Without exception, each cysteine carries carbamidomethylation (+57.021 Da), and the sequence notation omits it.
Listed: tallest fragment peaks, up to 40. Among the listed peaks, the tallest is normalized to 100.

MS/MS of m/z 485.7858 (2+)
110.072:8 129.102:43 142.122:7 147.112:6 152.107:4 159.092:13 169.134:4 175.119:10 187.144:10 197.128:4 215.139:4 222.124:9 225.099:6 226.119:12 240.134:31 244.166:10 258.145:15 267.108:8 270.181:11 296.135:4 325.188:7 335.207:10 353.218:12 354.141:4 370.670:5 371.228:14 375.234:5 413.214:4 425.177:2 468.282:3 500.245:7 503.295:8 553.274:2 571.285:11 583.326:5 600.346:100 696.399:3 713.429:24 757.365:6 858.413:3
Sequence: EKLPQVTR (99%)
Molecular formula: C42H75N13O13
Precursor error: -3.8 ppm
Matched intensity: 55%
Bond coverage: 5 of 7
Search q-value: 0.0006
From protein: Actin-like protein 6A (Actl6a, Q9Z2N8)
Protein positions: 241-248
Precursor neutral mass: 969.557 Da
Stretches of unproven order: E1-K2, V6-T7
Peak annotations:
m/z 600.346: y(5)
m/z 240.134: b(2)-H2O
m/z 713.429: y(6)
m/z 258.145: b(2)
m/z 371.228: b(3)
m/z 353.218: b(3)-H2O
m/z 226.119: int. PQ
m/z 175.119: y(1)
m/z 503.295: y(4)
m/z 325.188: int. PQV
m/z 375.234: y(3)
m/z 583.326: y(5)-NH3
m/z 468.282: b(4)
m/z 696.399: y(6)-NH3

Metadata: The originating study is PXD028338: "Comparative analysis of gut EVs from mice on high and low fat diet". Sample from Mus musculus. Recorded for this sample: material: small intestine-derived extracellular vesicles; treatment: high-fat diet; extract: ultracentrifugation and sucrose cushion EV pellet. Digestion: trypsin. Acquisition instrument: Q Exactive HF.